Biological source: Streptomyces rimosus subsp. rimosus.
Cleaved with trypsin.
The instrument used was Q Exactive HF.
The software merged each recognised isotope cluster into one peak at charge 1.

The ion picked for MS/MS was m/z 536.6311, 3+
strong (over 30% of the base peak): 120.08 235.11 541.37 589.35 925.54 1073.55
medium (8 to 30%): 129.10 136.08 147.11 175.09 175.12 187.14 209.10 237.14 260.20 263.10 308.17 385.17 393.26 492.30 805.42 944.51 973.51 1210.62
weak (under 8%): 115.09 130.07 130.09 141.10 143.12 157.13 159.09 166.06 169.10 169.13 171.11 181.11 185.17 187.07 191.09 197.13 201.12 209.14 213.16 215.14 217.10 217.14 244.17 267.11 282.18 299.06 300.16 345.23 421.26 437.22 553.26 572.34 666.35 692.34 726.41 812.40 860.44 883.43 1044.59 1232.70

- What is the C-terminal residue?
  Lysine (K)

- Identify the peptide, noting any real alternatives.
  #1 DFIVAHPTADPAILK [0.99]

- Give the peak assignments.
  {"y_1": 147.11, "y_2": 260.20, "y_3++": 187.14, "y_5": 541.37, "y_9": 925.54, "y_12": 1232.70, "b_2": 263.10, "y_1-H2O": 129.10, "y_1-NH3": 130.09, "y_10-H2O": 1044.59, "a_2": 235.11, "int. PAI": 282.18, "int. VAH": 308.17, "int. PTAD": 385.17, "int. IVAH": 421.26, "int. PTADPA": 553.26, "imm F": 120.08}

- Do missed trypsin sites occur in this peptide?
  Missed sites: 0.

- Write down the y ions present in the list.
  y1, y2, y3, y5, y9 and y12.